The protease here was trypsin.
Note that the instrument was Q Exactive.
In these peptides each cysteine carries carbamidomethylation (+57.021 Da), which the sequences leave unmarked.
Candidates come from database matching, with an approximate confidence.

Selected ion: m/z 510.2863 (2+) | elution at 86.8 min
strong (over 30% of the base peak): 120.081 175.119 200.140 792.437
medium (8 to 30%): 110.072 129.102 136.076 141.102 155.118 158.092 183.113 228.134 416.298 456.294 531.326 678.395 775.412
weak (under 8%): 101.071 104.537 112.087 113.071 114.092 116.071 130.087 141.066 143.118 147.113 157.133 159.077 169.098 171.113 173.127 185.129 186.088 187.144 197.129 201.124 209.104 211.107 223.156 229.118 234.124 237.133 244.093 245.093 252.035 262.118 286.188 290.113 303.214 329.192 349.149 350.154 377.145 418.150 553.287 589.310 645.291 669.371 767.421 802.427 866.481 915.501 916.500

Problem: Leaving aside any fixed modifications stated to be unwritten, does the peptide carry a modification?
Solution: No modifications to list.

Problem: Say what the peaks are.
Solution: 175.119: y1; 303.214: y2; 416.298: y3; 531.326: y4; 678.395: y5; 792.437: y6; 228.134: b2; 158.092: y1-NH3; 286.188: y2-NH3; 775.412: y6-NH3; 211.107: b2-NH3; 200.140: a2; 201.124: internal-DL-CO; 229.118: internal-DL; 234.124: internal-NF-CO; 262.118: internal-NF; 377.145: internal-NFD; 112.087: R-NH3 immonium; 120.081: F immonium

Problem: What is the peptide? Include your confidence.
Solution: NINFDLKR (confidence 0.99)

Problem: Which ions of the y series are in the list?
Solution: y1, y2, y3, y4, y5 and y6.

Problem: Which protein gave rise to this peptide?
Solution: Valine--tRNA ligase (valS, Q7WHM6), residues 642 to 649.